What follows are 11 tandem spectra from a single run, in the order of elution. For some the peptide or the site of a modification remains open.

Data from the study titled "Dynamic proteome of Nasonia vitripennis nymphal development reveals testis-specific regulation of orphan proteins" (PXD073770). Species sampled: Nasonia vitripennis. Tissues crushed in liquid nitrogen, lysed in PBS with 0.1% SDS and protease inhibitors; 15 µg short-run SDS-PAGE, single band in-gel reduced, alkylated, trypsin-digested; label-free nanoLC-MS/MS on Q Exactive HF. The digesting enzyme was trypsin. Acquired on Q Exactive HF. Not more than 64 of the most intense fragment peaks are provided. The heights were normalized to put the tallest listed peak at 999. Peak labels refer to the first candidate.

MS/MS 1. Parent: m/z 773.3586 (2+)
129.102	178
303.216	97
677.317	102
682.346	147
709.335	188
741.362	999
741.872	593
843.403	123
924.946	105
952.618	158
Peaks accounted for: y2+ 303.216, y1-H2O+ 129.102
Suggested sequence: KHNTEEMEENRK as its M+1 isotope
Est. probability: 45%
Other possibilities: KHNTEEMEEN[Deamidated]RK, probability 10%
Either deamidation, or the instrument picked a heavier isotope.

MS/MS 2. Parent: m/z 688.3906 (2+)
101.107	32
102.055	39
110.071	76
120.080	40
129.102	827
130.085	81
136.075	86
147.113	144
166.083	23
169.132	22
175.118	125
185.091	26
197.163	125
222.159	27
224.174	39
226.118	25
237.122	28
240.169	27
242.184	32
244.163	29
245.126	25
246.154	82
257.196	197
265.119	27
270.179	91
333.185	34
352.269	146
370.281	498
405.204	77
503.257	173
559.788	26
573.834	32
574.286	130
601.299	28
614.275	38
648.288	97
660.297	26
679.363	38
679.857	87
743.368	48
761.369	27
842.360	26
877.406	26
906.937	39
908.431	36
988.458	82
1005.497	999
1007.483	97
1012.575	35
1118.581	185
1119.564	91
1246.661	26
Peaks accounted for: y1+ 147.113, y4+ 405.204, y6+ 648.288, y7+ 761.369, y8+ 908.431, y9+ 1005.497, y9++ 503.257, y10+ 1118.581, y10++ 559.788, y11+ 1246.661, b2+ 257.196, b3+ 370.281, y1-H2O+ 129.102, y1-NH3+ 130.085, y7-H2O+ 743.368, y9-NH3+ 988.458, b2-NH3+ 240.169, b3-H2O+ 352.269, a1+ 101.107, p-NH3++ 679.363, internal-KI 242.184, internal-PF 245.126, immonium E 102.055, immonium F 120.080
Suggested sequence: KKIPFLNESGNK as its M+1 isotope
Est. probability: 99%
Modified residues: none | Monoisotopic mass: 1373.7667 Da | Protein: UDP-N-acetylglucosamine diphosphorylase (100118725, A0A7M7G7M0) | Species: Nasonia vitripennis

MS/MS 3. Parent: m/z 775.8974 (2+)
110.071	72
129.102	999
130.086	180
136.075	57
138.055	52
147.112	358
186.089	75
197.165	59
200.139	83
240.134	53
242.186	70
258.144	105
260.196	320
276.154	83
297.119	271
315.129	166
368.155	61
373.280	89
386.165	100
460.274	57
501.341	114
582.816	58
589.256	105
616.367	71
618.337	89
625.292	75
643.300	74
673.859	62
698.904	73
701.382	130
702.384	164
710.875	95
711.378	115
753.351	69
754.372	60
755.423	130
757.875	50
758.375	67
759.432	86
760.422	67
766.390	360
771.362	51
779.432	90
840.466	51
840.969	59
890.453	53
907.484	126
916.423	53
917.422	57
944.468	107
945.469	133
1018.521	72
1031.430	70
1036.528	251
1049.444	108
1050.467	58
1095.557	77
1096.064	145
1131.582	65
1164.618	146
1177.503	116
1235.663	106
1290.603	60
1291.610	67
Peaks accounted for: y1+ 147.112, y2+ 260.196, y3+ 373.280, y4+ 501.341, y5+ 616.367, y6+ 779.432, y7+ 907.484, y8+ 1036.528, y9+ 1164.618, y9++ 582.816, y10+ 1235.663, y10++ 618.337, y12++ 710.875, b3+ 315.129, b4+ 386.165, b6+ 643.300, b7+ 771.362, b9+ 1049.444, b10+ 1177.503, b10++ 589.256, b11+ 1290.603, y1-H2O+ 129.102, y1-NH3+ 130.086, y2-H2O+ 242.186, y7-NH3+ 890.453, y8-H2O+ 1018.521, y11-NH3++ 673.859, b3-H2O+ 297.119, b4-H2O+ 368.155, b6-H2O+ 625.292, b7-H2O+ 753.351, b8-H2O+ 916.423, b9-H2O+ 1031.430, p-H2O++ 766.390, internal-AK 200.139, internal-KE-H2O 240.134, internal-KE 258.144, immonium Y 136.075, y12++ M+1 711.378, b8-H2O+ M+1 917.422, b11+ M+1 1291.610
Suggested sequence: EGQAKEQYDQILK as its M+1 isotope
Est. probability: 99%
Modified residues: none | Monoisotopic mass: 1548.7784 Da | Protein: protein-synthesizing GTPase (100123987, A0A7M7G8F3) | Species: Nasonia vitripennis

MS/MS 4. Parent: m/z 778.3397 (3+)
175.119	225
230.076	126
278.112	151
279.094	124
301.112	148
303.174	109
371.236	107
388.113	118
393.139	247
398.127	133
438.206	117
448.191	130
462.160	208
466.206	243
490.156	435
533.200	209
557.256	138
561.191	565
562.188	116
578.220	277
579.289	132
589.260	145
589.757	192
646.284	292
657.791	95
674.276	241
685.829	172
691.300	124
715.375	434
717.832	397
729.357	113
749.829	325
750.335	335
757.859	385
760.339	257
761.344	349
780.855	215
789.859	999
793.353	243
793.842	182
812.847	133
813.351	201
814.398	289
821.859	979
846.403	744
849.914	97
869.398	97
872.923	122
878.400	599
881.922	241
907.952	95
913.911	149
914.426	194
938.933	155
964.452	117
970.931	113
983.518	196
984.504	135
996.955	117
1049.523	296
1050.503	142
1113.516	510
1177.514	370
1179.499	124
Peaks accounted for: y1+ 175.119, y3+ 371.236, y7+ 729.357, y11+ 1177.514, y11++ 589.260, y12++ 657.791, y14++ 749.829, y15++ 793.353, y16++ 821.859, y17++ 878.400, y18++ 913.911, y19++ 970.931, b3+ 278.112, b4+ 393.139, b6+ 578.220, b7+ 691.300, y11-CH4SO+ 1113.516, y14-CH4SO++ 717.832, y15-CH4SO++ 761.344, y16-CH4SO++ 789.859, y16-H2O++ 812.847, y16-NH3++ 813.351, y17-CH4SO++ 846.403, y17-H2O++ 869.398, y18-CH4SO++ 881.922, b5-NH3+ 490.156, b6-NH3+ 561.191, b7-NH3+ 674.276, internal-DNA 301.112, y11++ M+1 589.757, y14++ M+1 750.335
Suggested sequence: GGYDNALGSPSHPGMM[Dioxidation]GGPM[Oxidation]PVR
Est. probability: 40%
Other possibilities: GGYDNALGSPSHPGM[Dioxidation]MGGPM[Oxidation]PVR, probability 35%; GGYDNALGSPSHPGM[Dioxidation]M[Oxidation]GGPMPVR, probability 15%
These differ only in where the modification sits.

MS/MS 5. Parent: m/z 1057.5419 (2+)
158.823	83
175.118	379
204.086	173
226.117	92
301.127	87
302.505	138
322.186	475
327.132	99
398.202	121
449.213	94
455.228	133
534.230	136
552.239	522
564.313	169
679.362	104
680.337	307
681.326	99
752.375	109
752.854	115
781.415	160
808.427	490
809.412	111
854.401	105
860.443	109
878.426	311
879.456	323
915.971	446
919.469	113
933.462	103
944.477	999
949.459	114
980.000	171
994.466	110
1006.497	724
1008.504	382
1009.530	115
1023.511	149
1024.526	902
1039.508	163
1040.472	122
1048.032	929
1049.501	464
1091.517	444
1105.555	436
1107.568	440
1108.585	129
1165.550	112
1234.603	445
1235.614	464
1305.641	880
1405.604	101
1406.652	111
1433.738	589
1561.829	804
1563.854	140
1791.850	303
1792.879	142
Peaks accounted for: y1+ 175.118, y2+ 322.186, y4+ 564.313, y8+ 878.426, y9+ 949.459, y10+ 1006.497, y11+ 1105.555, y12+ 1234.603, y13+ 1305.641, y14+ 1433.738, y15+ 1561.829, y15++ 781.415, y18++ 915.971, y19++ 944.477, y20++ 980.000, b3+ 226.117, b7+ 552.239, b8+ 680.337, b9+ 808.427, b10+ 879.456, b11+ 1008.504, b12+ 1107.568, b14+ 1235.614, b7-H2O+ 534.230, p-H2O++ 1048.032, internal-PGDK 398.202
Suggested sequence: GPAGPGDKKAEVGAGAGELEFR as its M+1 isotope
Est. probability: 99%
Modified residues: none | Monoisotopic mass: 2112.0600 Da | Protein: Plectin/eS10 N-terminal domain-containing protein (100117021, A0A7M7LIT0) | Species: Nasonia vitripennis

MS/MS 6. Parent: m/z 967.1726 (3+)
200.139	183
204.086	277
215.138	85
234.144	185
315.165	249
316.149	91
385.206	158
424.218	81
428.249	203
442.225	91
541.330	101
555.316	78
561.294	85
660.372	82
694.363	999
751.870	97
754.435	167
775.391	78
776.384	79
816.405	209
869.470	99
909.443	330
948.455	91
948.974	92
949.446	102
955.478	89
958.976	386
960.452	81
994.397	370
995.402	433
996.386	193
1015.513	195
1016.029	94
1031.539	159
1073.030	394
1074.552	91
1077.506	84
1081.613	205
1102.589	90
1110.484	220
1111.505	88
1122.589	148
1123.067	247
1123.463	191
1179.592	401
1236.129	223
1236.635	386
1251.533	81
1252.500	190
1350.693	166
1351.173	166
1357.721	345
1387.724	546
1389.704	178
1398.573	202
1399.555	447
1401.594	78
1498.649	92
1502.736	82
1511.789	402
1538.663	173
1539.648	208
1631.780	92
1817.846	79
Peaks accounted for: y2+ 234.144, y5+ 561.294, y6+ 660.372, y7+ 775.391, y9+ 1031.539, y10+ 1102.589, y13+ 1387.724, y13++ 694.363, y14+ 1502.736, y14++ 751.870, y15+ 1631.780, y15++ 816.405, y17++ 909.443, y18++ 958.976, y19++ 1015.513, y20++ 1073.030, y22++ 1179.592, y23++ 1236.129, b2+ 200.139, b3+ 315.165, b4+ 428.249, b5+ 541.330, b7+ 754.435, b8+ 869.470, b10+ 1081.613, b14+ 1511.789, internal-SVE 316.149, internal-LNVD 442.225, y23++ M+1 1236.635
Suggested sequence: AKDILNVDIVSVEDPSTAQKDVQAQSK as its M+1 isotope
Est. probability: 99%
Modified residues: none | Monoisotopic mass: 2897.4982 Da | Protein: Enhancer of mRNA-decapping protein 3 (100115104, A0A7M7IW30) | Species: Nasonia vitripennis

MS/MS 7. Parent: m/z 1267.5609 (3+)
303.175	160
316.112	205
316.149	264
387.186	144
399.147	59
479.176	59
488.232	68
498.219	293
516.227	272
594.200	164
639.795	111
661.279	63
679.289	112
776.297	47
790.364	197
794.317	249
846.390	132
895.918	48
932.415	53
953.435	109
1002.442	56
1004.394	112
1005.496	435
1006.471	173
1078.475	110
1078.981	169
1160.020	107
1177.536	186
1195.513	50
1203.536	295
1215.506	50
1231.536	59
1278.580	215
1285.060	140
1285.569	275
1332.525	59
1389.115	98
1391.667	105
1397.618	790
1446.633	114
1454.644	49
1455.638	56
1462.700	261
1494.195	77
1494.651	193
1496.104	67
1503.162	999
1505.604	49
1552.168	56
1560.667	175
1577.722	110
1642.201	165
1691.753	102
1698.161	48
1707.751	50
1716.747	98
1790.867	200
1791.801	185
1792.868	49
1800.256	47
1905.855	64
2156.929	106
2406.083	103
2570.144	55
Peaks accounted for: y2+ 303.175, y6+ 790.364, y8+ 1005.496, y10+ 1177.536, y11+ 1278.580, y11++ 639.795, y12+ 1391.667, y13+ 1462.700, y14+ 1577.722, y15+ 1691.753, y15++ 846.390, y16+ 1790.867, y16++ 895.918, y17+ 1905.855, y17++ 953.435, y19++ 1078.475, y20++ 1160.020, y21+ 2406.083, y21++ 1203.536, y22++ 1285.060, y24++ 1397.618, y25++ 1454.644, y26++ 1503.162, y27++ 1560.667, y28++ 1642.201, b3+ 316.149, b4+ 387.186, b5+ 516.227, b6+ 679.289, b7+ 794.317, y24-NH3++ 1389.115, y26-NH3++ 1494.651, y27-NH3++ 1552.168, b5-H2O+ 498.219, b6-H2O+ 661.279, b7-H2O+ 776.297, a5+ 488.232, internal-DAE 316.112, internal-DAEY 479.176, y19++ M+1 1078.981, y22++ M+1 1285.569
Suggested sequence: TVDAEYDPNPQYSYSYDVNDALTGDSKTQEEQR as its M+2 isotope
Est. probability: 99%
Modified residues: none | Monoisotopic mass: 3797.6453 Da

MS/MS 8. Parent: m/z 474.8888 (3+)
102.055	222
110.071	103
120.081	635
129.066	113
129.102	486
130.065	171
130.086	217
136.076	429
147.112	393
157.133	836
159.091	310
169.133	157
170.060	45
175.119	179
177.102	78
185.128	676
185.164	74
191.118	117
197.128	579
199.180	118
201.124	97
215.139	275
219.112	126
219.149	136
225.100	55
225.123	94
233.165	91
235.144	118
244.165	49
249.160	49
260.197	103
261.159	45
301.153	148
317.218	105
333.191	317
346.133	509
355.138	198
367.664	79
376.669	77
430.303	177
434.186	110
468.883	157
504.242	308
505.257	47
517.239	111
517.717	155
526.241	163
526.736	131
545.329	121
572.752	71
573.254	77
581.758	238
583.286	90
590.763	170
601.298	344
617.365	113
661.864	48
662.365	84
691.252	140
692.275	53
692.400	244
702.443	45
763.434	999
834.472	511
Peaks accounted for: y1+ 147.112, y4+ 504.242, y5+ 601.298, y5++ 301.153, y7++ 434.186, y9++ 526.241, y10++ 590.763, y1-H2O+ 129.102, y1-NH3+ 130.086, y5-H2O+ 583.286, y9-H2O++ 517.239, y10-H2O++ 581.758, b2-H2O+ 225.123, b6-H2O+ 691.252, a1+ 102.055, a2+ 215.139, p-H2O+++ 468.883
Suggested sequence: EIEALDLPPMEK with a calcium ion in place of two protons (+37.947 Da); the site is not settled
Est. probability: 90%
Protein: Beta-ureidopropionase (100113520, A0A7M7G525) | Species: Nasonia vitripennis

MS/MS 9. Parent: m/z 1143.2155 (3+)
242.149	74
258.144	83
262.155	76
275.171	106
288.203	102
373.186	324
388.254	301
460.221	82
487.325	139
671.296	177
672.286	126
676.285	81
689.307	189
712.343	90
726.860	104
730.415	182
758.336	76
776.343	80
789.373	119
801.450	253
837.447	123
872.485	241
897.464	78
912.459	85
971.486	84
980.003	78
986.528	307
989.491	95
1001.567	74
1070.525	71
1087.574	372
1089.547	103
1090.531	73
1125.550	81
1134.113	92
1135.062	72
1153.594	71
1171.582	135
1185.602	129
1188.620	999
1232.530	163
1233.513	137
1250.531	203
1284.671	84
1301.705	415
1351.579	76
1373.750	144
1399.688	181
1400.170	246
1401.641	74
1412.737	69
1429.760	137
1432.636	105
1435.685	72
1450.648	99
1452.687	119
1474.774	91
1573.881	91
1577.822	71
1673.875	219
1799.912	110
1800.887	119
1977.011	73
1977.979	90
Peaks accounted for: y2+ 275.171, y3+ 388.254, y4+ 487.325, y6+ 730.415, y7+ 801.450, y8+ 872.485, y9+ 986.528, y10+ 1087.574, y11+ 1188.620, y12+ 1301.705, y13+ 1429.760, y15+ 1673.875, y15++ 837.447, y18+ 1977.011, b7+ 689.307, b8+ 776.343, b12+ 1250.531, b13+ 1351.579, b14+ 1450.648, y2-NH3+ 258.144, y11-NH3+ 1171.582, y12-NH3+ 1284.671, y13-NH3+ 1412.737, y18-H2O++ 980.003, b7-H2O+ 671.296, b7-NH3+ 672.286, b8-H2O+ 758.336, b12-H2O+ 1232.530, b12-NH3+ 1233.513, b14-H2O+ 1432.636, internal-QI 242.149, internal-PFQ 373.186, internal-SPFQ 460.221
Suggested sequence: ETSSGNISC[Carbamidomethyl]TNVTVTDSPFQITTNAANEVLQK as its M+1 isotope
Est. probability: 99%
Modified residues: carbamidomethylation on C9 | Monoisotopic mass: 3425.6257 Da | Protein: Inorganic pyrophosphatase (100120530, A0A7M7Q2M4) | Species: Nasonia vitripennis

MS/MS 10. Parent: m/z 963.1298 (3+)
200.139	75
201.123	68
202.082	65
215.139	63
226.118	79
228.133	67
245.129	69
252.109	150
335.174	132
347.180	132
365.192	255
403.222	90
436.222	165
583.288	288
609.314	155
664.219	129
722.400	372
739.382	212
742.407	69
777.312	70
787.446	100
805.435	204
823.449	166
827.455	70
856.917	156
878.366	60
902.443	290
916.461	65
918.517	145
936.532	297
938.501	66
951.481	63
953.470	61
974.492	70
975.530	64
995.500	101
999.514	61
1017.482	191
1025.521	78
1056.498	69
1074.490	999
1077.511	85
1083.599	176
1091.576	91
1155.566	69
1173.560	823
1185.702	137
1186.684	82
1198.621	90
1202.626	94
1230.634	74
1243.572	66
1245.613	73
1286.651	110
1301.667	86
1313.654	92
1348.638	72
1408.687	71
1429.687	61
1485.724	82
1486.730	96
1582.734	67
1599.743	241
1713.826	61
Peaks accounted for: y3+ 335.174, y4+ 436.222, y5+ 583.288, y7+ 739.382, y8+ 902.443, y9+ 1017.482, y10+ 1074.490, y11+ 1173.560, y12+ 1286.651, b2+ 252.109, b3+ 365.192, b5+ 609.314, b6+ 722.400, b7+ 823.449, b8+ 936.532, b9+ 1083.599, b10+ 1198.621, b11+ 1313.654, b14+ 1599.743, b15++ 856.917, y11-H2O+ 1155.566, b3-H2O+ 347.180, b7-H2O+ 805.435, b7-H2O++ 403.222, b8-H2O+ 918.517, b14-NH3+ 1582.734, internal-NL-CO 200.139, internal-IT 215.139, internal-NL 228.133, internal-PF 245.129
Suggested sequence: HNLPFITIFDDDGNIVGDYGVFTGMK as its M+2 isotope
Est. probability: 98%
Modified residues: none | Monoisotopic mass: 2884.3742 Da

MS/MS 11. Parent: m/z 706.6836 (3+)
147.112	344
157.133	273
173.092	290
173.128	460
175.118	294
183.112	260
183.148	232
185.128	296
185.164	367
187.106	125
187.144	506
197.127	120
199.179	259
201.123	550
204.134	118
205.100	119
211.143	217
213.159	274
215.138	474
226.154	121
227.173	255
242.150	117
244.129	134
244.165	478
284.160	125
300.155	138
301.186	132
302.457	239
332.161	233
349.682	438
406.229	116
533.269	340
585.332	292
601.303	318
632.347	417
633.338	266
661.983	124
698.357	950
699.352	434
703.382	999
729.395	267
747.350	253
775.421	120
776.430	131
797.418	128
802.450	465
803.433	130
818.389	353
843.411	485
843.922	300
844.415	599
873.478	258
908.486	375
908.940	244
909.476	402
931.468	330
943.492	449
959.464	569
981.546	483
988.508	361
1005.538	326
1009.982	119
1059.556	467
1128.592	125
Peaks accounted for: no ion series assigned
Suggested sequence: none found